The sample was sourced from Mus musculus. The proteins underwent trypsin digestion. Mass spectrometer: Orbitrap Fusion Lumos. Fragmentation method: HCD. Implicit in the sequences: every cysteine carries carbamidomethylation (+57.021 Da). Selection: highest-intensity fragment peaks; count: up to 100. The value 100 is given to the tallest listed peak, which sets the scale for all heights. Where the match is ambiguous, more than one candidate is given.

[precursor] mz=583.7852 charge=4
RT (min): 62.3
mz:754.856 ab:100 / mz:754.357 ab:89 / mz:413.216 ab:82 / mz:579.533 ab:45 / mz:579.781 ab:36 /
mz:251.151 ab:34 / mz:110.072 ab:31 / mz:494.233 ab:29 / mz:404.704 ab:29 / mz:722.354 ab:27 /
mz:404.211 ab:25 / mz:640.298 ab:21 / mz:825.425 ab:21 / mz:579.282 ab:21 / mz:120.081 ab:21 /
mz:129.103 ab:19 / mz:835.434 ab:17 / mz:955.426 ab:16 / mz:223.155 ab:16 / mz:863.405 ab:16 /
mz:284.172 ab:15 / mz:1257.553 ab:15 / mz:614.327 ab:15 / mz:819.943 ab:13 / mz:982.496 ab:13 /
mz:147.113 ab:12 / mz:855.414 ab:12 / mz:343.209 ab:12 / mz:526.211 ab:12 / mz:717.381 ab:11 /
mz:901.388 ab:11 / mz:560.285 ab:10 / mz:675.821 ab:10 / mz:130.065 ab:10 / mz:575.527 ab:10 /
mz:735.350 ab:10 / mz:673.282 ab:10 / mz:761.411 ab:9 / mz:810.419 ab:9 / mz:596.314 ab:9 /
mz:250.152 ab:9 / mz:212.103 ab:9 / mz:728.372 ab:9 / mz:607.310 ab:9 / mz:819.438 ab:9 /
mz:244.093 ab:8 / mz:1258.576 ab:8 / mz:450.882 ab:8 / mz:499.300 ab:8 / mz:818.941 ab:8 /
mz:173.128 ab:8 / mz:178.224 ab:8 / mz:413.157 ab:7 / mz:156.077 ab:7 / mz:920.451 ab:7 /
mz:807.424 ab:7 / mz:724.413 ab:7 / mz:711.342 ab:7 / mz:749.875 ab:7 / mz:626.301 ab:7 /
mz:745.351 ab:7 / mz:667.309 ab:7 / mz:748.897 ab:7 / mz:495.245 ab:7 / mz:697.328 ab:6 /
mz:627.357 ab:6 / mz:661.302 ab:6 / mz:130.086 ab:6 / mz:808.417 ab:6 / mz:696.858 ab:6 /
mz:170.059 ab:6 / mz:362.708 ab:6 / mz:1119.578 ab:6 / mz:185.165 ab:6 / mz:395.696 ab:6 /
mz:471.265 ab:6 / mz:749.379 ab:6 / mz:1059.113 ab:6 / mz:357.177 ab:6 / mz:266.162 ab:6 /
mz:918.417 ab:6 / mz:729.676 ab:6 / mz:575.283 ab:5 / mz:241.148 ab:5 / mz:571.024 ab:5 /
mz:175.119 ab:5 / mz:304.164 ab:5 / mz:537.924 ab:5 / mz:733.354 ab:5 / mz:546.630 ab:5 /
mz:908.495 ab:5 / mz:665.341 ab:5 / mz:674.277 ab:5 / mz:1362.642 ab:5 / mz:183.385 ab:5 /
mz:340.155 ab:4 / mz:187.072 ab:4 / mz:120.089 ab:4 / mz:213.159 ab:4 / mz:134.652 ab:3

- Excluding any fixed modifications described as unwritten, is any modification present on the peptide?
  No modifications to list.

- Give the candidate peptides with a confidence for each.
  HLNEIDLFHCIDPNDSKHK (confidence 99%)

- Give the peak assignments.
  147.113 [y1], 284.172 [y2], 499.300 [y4], 250.152 [y4(2+)], 614.327 [y5], 728.372 [y6], 825.425 [y7], 413.216 [y7(2+)], 675.821 [y11(2+)], 450.882 [y11(3+)], 863.405 [y14(2+)], 251.151 [b2], 494.233 [b4], 304.164 [b5(2+)], 722.354 [b6], 835.434 [b7], 982.496 [b8], 1119.578 [b9], 560.285 [b9(2+)], 640.298 [b10(2+)], 754.357 [b12(2+)], 129.103 [y1-H2O], 130.086 [y1-NH3], 266.162 [y2-H2O], 241.148 [y4-H2O(2+)], 596.314 [y5-H2O], 711.342 [y6-NH3], 807.424 [y7-H2O], 404.211 [y7-H2O(2+)], 404.704 [y7-NH3(2+)], 667.309 [y11-NH3(2+)], 745.351 [b12-H2O(2+)], 223.155 [a2], 579.282 [precursor-H2O(4+)], 579.533 [precursor-NH3(4+)], 212.103 [int(PN)], 244.093 [int(NE)], 357.177 [int(LNE)], 526.211 [int(HCID)], 110.072 [imm H], 120.081 [imm F], 579.781 [precursor-NH3(4+) 13C], 754.856 [b12(2+) 13C]